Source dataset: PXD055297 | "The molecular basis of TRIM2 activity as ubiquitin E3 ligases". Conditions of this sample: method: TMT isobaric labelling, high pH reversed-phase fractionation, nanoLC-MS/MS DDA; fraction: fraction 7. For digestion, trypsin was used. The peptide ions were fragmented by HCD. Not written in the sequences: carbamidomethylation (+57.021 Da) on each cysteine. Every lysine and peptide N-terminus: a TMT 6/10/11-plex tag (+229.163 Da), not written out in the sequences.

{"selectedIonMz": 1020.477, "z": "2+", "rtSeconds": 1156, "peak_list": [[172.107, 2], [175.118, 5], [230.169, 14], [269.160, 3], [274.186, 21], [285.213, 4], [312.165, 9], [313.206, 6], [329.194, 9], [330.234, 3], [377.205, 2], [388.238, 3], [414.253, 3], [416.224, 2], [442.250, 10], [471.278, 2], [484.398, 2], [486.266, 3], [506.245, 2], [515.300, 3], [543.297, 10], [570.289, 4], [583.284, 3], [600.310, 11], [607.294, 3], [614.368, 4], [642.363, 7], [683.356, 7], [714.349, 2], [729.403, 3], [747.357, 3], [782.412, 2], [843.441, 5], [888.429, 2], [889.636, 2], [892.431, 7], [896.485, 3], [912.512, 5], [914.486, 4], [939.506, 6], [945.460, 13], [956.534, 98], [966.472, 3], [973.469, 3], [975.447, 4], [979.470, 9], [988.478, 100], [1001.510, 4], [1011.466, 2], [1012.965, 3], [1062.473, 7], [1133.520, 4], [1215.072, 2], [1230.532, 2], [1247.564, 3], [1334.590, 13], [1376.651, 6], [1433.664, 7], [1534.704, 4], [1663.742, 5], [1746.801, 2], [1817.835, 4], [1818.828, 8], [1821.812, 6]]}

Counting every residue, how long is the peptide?
The peptide has 18 residues.

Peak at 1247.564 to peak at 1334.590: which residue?
The match is serine (S): gap 87.026, residue mass 87.032.

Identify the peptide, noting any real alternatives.
M(ox)ETVSNASSSSNPSSPGR (firm)

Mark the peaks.
y1+ 175.118, whole tag 230.169, y3-NH3+ 312.165, y3+ 329.194, b1+ 377.205, y4+ 416.224, b2-CH4SO+ 442.250, b2+ 506.245, b3-CH4SO+ 543.297, y6-NH3+ 583.284, y6+ 600.310, b3+ 607.294, b4-CH4SO+ 642.363, y7+ 714.349, b6-CH4SO+ 843.441, y9+ 888.429, y10+ 975.447, precursor-CH4SO++ 988.478, b8-CH4SO+ 1001.510, precursor-H2O++ 1011.466, y11+ 1062.473, y12+ 1133.520, y13-NH3+ 1230.532, y13+ 1247.564, y14+ 1334.590, b12-CH4SO+ 1376.651, y15+ 1433.664, y16+ 1534.704, y17+ 1663.742